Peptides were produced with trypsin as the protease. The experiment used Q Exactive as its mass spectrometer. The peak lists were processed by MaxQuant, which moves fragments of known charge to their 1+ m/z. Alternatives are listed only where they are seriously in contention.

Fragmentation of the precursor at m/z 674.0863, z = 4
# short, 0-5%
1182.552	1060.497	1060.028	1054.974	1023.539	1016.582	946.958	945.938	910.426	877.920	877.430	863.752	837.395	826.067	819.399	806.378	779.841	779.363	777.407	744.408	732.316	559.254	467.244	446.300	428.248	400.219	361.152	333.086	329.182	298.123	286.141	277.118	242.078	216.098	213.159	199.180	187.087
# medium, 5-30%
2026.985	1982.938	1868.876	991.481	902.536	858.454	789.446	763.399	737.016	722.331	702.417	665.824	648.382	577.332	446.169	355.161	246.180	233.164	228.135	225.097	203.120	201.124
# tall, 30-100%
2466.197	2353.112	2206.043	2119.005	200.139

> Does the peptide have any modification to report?
No modification to report.

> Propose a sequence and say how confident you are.
NILFSHLDENERSDIFDAMSLVK
Reliability: 99%
Lower-ranked matches: none close

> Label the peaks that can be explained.
y21 (2466.197); a2 (200.139); y19 (2206.043); y20 (2353.112); y18 (2119.005); y16 (1868.876); b2 (228.135); y17++ (991.481); y7 (763.399); y2 (246.180); int(SH) (225.097); y6 (648.382); y5 (577.332); int(SL) (201.124); y18++ (1060.028); y4 (446.300); y9 (1023.539); y15++ (877.430); int(LV) (213.159)

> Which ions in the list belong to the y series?
y2, y4, y5, y6, y7, y9, y15, y16, y17, y18, y19, y20 and y21.

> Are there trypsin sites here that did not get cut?
The peptide has 1, after R12.